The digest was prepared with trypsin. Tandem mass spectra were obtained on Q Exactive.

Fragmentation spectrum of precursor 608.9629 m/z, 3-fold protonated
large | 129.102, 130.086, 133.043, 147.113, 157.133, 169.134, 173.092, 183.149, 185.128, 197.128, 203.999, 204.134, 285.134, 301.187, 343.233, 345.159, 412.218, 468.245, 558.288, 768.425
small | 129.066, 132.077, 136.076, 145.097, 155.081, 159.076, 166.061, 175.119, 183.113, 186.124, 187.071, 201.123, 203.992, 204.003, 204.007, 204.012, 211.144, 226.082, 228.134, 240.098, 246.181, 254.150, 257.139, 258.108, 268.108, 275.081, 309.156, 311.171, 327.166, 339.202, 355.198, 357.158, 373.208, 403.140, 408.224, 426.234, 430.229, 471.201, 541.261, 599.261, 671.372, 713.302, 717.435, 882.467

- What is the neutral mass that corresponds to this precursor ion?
  1823.867 Da; that is (m/z − 1.00728) times 3.

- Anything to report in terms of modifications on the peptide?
  Yes. Modification list: carbamidomethylation on C3 and carbamidomethylation on C7.

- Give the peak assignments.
  147.113 [y1 +K] | 204.134 [y2 +G] | 301.187 [y3 +P] | 430.229 [y4 +E] | 558.288 [y5 +Q] | 671.372 [y6 +I] | 768.425 [y7 +P] | 882.467 [y8 +N] | 185.128 [b2 +AI] | 345.159 [b3 +C(+57.02)] | 129.102 [y1-18] | 130.086 [y1-17] | 186.124 [y2-18] | 412.218 [y4-18] | 541.261 [y5-17] | 157.133 [a2] | 311.171 [int. PVN] | 339.202 [int. PIQ] | 357.158 [int. C(+57.02)PV] | 403.140 [int. NC(+57.02)Q] | 468.245 [int. PIQE] | 471.201 [int. C(+57.02)PVN] | 599.261 [int. PVNC(+57.02)Q] | 713.302 [int. PVNC(+57.02)QN] | 133.043 [Imm-C(cam)]

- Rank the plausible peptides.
  AIC(+57.02)PVNC(+57.02)QNPIQEPGK
Confidence in the match: very high